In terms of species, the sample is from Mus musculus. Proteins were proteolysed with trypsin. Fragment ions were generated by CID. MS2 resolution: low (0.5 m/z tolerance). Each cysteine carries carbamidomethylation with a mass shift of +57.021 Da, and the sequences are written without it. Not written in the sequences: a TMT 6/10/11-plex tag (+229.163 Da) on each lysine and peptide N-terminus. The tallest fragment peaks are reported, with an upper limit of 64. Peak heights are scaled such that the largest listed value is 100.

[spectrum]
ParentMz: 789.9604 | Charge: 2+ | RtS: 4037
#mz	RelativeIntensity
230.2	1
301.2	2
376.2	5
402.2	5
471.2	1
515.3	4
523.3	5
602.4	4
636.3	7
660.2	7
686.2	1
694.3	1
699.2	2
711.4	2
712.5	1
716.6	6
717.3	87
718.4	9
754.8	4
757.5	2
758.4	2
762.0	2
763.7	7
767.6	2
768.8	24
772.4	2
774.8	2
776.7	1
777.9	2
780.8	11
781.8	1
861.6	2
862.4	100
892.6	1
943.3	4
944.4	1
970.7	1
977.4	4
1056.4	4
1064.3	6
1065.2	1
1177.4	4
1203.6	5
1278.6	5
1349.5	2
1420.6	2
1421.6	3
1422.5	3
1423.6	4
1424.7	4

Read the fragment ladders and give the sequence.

The 2+ precursor at m/z 789.9604 corresponds to a neutral mass of 1577.906 Da.

y ions in order from the C-terminus, measured from water plus a proton (19.018):
y1 376.2: +357.2 = K(+229.16)
y2 523.3: +147.1 = F
y3 636.3: +113.0 = L/I
y5 862.4: +226.1 = a gap that could be E + P, or L/I + L/I
y6 977.4: +115.0 = D
y8 1177.4: +200.0 = a gap that could be A + E, or L/I + S, or T + V
y9 1278.6: +101.2 = T
From the last y ion to the whole peptide (MH+): 300.3 = A with the terminal +229.16

Reading from the N-terminal end, the b series starts at a proton (1.007):
b1 301.2: +300.2 = A with the terminal +229.16
b2 402.2: +101.0 = T
b3 515.3: +113.1 = L/I
b5 717.3: +202.0 = a gap that could be A + M, or D + S, or T + T
b7 943.3: +226.0 = a gap that could be E + P, or L/I + L/I
b8 1056.4: +113.1 = L/I
b9 1203.6: +147.2 = F
Step from the final b ion to the whole peptide (MH+ - H2O): 357.3 = K(+229.16)

Joining the ladders at b 515.3 and y 977.4: 87.2 = S

Partial sequence: ATLSD[226.0 Da]LFK. Each L may be isoleucine.

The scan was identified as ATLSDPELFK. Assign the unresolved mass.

226.0 = PE (calculated 226.095)
Peptide mass: 1577.907 Da (calculated).

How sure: very high
Identified fragments: y5 (862.4) | b5 (717.3) | precursor-H2O^2+ (780.8) | b5 iso1 (718.4) | y3 (636.3) | y1 (376.2) | y9 (1278.6) | y2 (523.3) | b2 (402.2) | b9 (1203.6) | y8 (1177.4) | y6 (977.4) | b7 (943.3) | b3 (515.3) | b8 (1056.4) | b1 (301.2) | b5-H2O (699.2) | b7 iso1 (944.4)